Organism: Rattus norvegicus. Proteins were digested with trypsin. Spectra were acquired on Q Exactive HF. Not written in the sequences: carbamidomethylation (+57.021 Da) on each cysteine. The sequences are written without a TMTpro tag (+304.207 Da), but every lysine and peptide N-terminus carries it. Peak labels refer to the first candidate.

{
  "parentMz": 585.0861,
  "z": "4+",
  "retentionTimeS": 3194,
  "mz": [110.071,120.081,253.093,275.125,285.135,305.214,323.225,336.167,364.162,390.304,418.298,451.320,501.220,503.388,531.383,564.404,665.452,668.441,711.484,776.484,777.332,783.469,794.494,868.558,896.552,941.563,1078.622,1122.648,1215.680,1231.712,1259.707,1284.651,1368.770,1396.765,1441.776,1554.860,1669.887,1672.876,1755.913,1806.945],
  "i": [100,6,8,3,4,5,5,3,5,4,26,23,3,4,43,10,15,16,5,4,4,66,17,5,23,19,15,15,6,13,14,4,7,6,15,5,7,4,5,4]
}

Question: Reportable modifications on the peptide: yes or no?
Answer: No modification to report.

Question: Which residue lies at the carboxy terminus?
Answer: The residue is lysine (K).

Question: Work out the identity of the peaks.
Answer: 451.32 y1 +K; 564.40 y2 +L; 665.45 y3 +T; 794.49 y4 +E; 941.56 y5 +F; 1078.62 y6 +H; 1215.68 y7 +H; 1441.78 y9 +PE; 1554.86 y10 +L; 1669.89 y11 +D; 1806.95 y12 +H; 418.30 b1 +L; 531.38 b2 +I; 668.44 b3 +H; 783.47 b4 +D; 896.55 b5 +L; 1122.65 b7 +PE; 1259.71 b8 +H; 1396.77 b9 +H; 1672.88 b11 +FE; 776.48 y4-H2O; 1755.91 b12-H2O; 390.30 a1; 503.39 a2; 868.56 a5; 1231.71 a8; 1368.77 a9; 253.09 HD internal; 275.13 HH internal; 285.14 HF internal; 364.16 PEH internal; 501.22 PEHH internal; 777.33 PEHHFE internal; 110.07 immonium H; 120.08 immonium F; 305.21 cleaved tag

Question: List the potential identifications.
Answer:
  LIHDLPEHHFETLK (very high)